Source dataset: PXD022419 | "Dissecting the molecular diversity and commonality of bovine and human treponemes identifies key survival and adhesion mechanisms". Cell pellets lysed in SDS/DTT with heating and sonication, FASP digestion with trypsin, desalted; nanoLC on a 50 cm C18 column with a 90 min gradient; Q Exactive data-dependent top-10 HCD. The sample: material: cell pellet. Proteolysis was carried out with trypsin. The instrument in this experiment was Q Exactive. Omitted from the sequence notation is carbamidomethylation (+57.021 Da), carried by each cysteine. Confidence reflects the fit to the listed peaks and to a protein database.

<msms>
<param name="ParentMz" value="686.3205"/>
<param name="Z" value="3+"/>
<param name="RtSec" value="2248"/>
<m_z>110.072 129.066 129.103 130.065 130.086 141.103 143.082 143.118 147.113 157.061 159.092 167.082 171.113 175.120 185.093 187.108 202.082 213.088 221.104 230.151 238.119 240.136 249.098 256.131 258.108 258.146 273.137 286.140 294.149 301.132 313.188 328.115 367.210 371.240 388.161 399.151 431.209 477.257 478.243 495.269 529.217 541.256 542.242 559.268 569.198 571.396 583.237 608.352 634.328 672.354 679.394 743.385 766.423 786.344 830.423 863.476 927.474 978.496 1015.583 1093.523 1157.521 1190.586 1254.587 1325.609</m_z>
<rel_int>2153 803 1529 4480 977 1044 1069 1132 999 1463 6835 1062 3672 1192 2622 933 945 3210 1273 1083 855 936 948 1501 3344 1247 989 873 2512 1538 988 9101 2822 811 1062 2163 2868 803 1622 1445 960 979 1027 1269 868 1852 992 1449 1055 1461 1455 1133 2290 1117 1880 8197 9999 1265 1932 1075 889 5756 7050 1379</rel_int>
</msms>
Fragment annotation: 110.072: imm H; 129.103: y1-H2O; 130.086: y1-NH3; 143.118: a2; 147.113: y1; 159.092: imm W; 171.113: b2; 230.151: a3; 238.119: internal PSA-H2O; 240.136: b3-H2O; 256.131: internal PSA; 258.146: b3; 294.149: y2; 313.188: internal AIQ; 328.115: internal PDD; 367.210: y3-CH4SO; 388.161: internal SNW; 399.151: internal APDD; 431.209: y3; 495.269: y4-CH4SO; 541.256: y4-H2O; 542.242: y4-NH3; 559.268: y4; 583.237: internal PDDPSA; 608.352: y5-CH4SO; 672.354: y5; 679.394: y6-CH4SO; 743.385: y6; 766.423: y7-CH4SO; 786.344: b8-NH3; 830.423: y7; 863.476: y8-CH4SO; 927.474: y8; 1157.521: y10; 1190.586: y11-CH4SO; 1254.587: y11; 1325.609: y12
Suggested sequence: LGSSSNWAPDDPSAIQHM(ox)K
Conf.: near certain
Calculated monoisotopic mass: 2055.9320 Da | Precursor mass error: +3.7 ppm | Explained intensity: 70% | Protein match: Major surface protein (HMPREF9195_00983, A0AA87NTL4) | Neutral mass: 2055.940 Da